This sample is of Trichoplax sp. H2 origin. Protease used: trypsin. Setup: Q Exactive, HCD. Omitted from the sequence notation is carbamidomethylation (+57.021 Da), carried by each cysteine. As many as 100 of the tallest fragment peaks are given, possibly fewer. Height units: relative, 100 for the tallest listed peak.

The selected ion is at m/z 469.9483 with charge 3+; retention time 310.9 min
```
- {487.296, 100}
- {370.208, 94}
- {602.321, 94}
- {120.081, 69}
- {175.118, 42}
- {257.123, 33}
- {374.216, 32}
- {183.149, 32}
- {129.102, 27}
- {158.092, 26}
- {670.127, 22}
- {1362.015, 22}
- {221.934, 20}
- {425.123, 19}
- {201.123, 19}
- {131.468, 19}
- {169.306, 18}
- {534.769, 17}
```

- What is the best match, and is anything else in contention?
  #1 NAAIIPLLDLAQR (99%)

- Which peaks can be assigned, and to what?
  175.118 is y1+ | 374.216 is y3+ | 487.296 is y4+ | 602.321 is y5+ | 257.123 is b3+ | 370.208 is b4+ | 158.092 is a2+

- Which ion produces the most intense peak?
  The ion y4+ gives the peak at m/z 487.296; it corresponds to the last 4 residues (LAQR), charge 1+.

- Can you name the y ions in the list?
  y1, y3, y4 and y5.

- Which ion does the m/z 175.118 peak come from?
  The identity of the m/z 175.118 peak is y1+: the last residue (R), charge 1+.

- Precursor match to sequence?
  Error in ppm: -1.0 (calculated m/z 469.9488).